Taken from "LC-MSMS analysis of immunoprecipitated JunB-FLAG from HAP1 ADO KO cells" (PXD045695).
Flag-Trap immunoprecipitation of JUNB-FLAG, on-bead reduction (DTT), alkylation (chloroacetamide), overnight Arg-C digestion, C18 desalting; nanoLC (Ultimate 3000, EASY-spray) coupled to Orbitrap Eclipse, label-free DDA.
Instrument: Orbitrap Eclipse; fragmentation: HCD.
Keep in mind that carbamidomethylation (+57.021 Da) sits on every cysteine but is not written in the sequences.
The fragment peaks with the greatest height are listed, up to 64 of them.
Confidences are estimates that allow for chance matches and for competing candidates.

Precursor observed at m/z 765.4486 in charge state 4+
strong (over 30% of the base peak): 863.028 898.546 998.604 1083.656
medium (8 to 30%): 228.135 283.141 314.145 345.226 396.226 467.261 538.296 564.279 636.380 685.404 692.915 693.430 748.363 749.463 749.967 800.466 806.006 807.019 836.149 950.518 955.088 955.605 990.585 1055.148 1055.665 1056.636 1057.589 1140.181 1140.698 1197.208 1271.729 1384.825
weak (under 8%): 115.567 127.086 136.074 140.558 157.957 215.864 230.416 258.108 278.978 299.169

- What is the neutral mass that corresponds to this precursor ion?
  3057.765 Da, i.e. (m/z − 1.00728) × 4.

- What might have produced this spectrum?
  GPQLAAQNLGISLANLLLSKGAKNILDVAR
Match probability: 0.99

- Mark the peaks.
  345.226,y_3
800.466,y_7
636.380,y_12^2
1384.825,y_13
692.915,y_13^2
749.463,y_14^2
806.006,y_15^2
863.028,y_16^2
898.546,y_17^2
955.088,y_18^2
998.604,y_19^2
1055.148,y_20^2
1083.656,y_21^2
1197.208,y_23^2
283.141,b_3
396.226,b_4
467.261,b_5
538.296,b_6
950.518,b_10
127.086,a_2
228.135,internal NL
314.145,internal AQN
749.967,y_14^2 M+1

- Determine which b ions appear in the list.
  b3, b4, b5, b6 and b10.

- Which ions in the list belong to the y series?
  y3, y7, y12, y13, y14, y15, y16, y17, y18, y19, y20, y21 and y23.

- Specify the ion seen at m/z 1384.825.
  At m/z 1384.825 the ion is y_13, which denotes the last 13 residues (LSKGAKNILDVAR), charge 1+.